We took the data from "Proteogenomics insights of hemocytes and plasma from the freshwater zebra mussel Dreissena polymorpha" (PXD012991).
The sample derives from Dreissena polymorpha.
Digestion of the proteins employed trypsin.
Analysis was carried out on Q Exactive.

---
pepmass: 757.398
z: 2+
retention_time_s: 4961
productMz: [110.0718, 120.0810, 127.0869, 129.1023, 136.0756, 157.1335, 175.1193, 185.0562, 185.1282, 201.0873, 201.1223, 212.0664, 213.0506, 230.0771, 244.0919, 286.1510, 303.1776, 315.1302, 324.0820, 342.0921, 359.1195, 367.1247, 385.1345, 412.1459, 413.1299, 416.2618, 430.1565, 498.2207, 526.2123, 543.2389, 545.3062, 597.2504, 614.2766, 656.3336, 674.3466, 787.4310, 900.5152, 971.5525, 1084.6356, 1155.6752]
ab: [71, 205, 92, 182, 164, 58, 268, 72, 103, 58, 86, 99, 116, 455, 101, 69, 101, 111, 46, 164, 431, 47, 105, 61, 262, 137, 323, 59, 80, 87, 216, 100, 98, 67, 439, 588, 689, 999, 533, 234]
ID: DNEALALIEEIQR - 0.99
Calculated monoisotopic mass: 1512.7784 Da
Species: Dreissena polymorpha
Measured neutral mass: 1512.781 Da
Labelled peaks: 157.1335 [AL-28 internal] | 175.1193 [y1] | 185.1282 [AL internal] | 201.0873 [EA internal] | 212.0664 [b2-18] | 213.0506 [b2-17] | 230.0771 [b2] | 244.0919 [NE internal] | 286.1510 [y2-17] | 303.1776 [y2] | 315.1302 [NEA internal] | 342.0921 [b3-17] | 359.1195 [b3] | 412.1459 [b4-18] | 413.1299 [b4-17] | 416.2618 [y3] | 430.1565 [b4] | 526.2123 [b5-17] | 543.2389 [b5] | 545.3062 [y4] | 597.2504 [b6-17] | 614.2766 [b6] | 656.3336 [y5-18] | 674.3466 [y5] | 787.4310 [y6] | 900.5152 [y7] | 971.5525 [y8] | 1084.6356 [y9] | 1155.6752 [y10]